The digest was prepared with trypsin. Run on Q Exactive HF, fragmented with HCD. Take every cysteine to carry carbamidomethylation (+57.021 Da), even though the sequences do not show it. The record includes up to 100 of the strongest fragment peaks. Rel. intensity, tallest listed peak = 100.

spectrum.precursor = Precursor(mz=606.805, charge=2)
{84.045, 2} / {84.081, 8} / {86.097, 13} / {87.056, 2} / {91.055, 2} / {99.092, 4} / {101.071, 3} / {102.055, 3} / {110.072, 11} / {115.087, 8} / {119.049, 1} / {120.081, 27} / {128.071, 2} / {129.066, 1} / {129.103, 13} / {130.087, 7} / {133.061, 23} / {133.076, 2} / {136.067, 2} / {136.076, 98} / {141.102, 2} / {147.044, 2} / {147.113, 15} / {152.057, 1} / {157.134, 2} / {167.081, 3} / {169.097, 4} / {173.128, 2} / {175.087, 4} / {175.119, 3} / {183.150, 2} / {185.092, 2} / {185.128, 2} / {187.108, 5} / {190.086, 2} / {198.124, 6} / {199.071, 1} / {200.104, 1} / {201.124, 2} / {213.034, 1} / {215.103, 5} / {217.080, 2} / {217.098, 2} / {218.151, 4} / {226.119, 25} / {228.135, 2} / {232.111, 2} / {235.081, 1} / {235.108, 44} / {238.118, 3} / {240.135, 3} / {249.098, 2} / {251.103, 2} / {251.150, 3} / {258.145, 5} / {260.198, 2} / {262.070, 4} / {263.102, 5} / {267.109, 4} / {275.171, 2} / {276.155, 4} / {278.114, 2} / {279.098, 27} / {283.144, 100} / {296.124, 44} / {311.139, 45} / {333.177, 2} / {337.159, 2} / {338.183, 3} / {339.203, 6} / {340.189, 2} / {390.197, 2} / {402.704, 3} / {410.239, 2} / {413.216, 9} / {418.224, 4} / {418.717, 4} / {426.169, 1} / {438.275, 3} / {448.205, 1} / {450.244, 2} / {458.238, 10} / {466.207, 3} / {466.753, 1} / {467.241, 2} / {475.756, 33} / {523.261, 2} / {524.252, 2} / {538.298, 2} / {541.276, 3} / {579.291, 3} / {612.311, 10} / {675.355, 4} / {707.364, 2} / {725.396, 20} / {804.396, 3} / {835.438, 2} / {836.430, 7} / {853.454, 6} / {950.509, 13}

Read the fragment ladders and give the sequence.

A precursor at m/z 606.805 with charge 2+ means a neutral mass of 1211.595 Da.

y series (read from the C-terminus; start 19.018, water plus a proton):
y1 147.113: +128.095 = K
y2 276.155: +129.042 = E
y3 413.216: +137.061 = H
y4 541.276: +128.060 = Q
y5 612.311: +71.035 = A
y6 725.396: +113.085 = L/I
y7 853.454: +128.058 = Q
y8 950.509: +97.055 = P
Last y ion to whole peptide (MH+): 262.09 = perhaps D + F, or M + M (order unknown)

What the steps support is <262.09>PQLAQHEK; they leave the rest open. Mass does not tell L from I, so L stands for either.

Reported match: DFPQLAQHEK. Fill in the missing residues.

262.09: DF, 262.095 by calculation
Its calculated mass is 1211.593 Da, and the precursor gives 1211.595.

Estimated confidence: 0.99
Assignments: y1 +K (147.113); y2 +E (276.155); y3 +H (413.216); y4 +Q (541.276); y5 +A (612.311); y6 +L (725.396); y7 +Q (853.454); y8 +P (950.509); y8++ (475.756); b2 +DF (263.102); y1-H2O (129.103); y1-NH3 (130.087); y2-H2O (258.145); y4-H2O (523.261); y4-NH3 (524.252); y7-H2O (835.438); y7-NH3 (836.430); y7-H2O++ (418.224); y7-NH3++ (418.717); y8-H2O++ (466.753); y8-NH3++ (467.241); a2 (235.108); internal PQL (339.203); internal PQLA (410.239); internal LAQH (450.244); internal AQHE (466.207); internal PQLAQ (538.298); internal PQLAQH (675.355); imm E-H2O (84.045); imm K-NH3 (84.081); imm L/I (86.097); imm Q (101.071); imm E (102.055); imm H (110.072); imm F (120.081)